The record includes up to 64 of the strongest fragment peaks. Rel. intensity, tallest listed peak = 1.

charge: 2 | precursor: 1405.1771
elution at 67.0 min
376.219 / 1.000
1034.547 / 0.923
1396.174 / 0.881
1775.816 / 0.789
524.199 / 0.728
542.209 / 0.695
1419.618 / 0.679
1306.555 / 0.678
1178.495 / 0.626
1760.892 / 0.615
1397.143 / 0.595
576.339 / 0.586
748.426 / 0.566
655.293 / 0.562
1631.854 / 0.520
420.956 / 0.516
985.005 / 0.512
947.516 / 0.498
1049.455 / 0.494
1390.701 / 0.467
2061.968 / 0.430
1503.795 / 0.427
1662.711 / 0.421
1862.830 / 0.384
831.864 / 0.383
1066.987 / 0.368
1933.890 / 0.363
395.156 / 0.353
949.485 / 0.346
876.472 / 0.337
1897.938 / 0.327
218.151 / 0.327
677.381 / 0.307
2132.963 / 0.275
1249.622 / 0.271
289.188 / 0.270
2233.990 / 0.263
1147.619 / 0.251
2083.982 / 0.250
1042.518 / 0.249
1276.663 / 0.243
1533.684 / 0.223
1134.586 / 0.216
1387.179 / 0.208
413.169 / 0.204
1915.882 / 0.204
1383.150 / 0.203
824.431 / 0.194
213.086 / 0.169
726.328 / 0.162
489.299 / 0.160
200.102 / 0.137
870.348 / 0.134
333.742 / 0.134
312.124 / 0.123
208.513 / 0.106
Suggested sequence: [Gln->pyro-Glu]-QAETELADAHEQLNELSAQATSISAAK - very strong
Formula: C117H189N33O47; Monoisotopic mass: 2808.3414 Da; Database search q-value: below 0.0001; Protein match: Myosin heavy chain, muscle-like (LOC103512418, A0A3Q0IZQ4); Protein's organism: Diaphorina citri; Order not fixed by the main ion series: Q1-E3, A26-K27
What each peak is: int. AQ 200.102; y2 218.151; y3 289.188; b3 312.124; y4 376.219; b4-H2O 395.156; b4 413.169; y5 489.299; b5-H2O 524.199; b5 542.209; y6 576.339; b6 655.293; y7 677.381; b7 726.328; y8 748.426; b15^2+ 831.864; y9 876.472; y10 947.516; y18^2+ 949.485; y19^2+ 985.005; y11 1034.547; y20^2+ 1042.518; b10 1049.455; b20^2+ 1066.987; y22^2+ 1134.586; y12 1147.619; b11 1178.495; y24^2+ 1249.622; y13 1276.663; b12 1306.555; y14 1390.701; p-H2O^2+ 1396.174; b13 1419.618; y15 1503.795; b14 1533.684; y16 1631.854; b15 1662.711; y17 1760.892; b16 1775.816; b17 1862.830; y18 1897.938; b18-H2O 1915.882; b18 1933.890; b19 2061.968; b20 2132.963; b21 2233.990

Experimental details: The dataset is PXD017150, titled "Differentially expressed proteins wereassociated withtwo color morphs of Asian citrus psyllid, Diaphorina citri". Species: Diaphorina citri. The study compares protein profiles of blue and non-blue (gray and yellow) color morphs of the Asian citrus psyllid, which differ in flight capacity and in how efficiently they transmit the Huanglongbing-associated bacterium. It also asks how infection with that bacterium changes the abundance of immunity-related proteins in each morph. The enzyme used for digestion was trypsin. Tandem mass spectra were obtained on Q Exactive.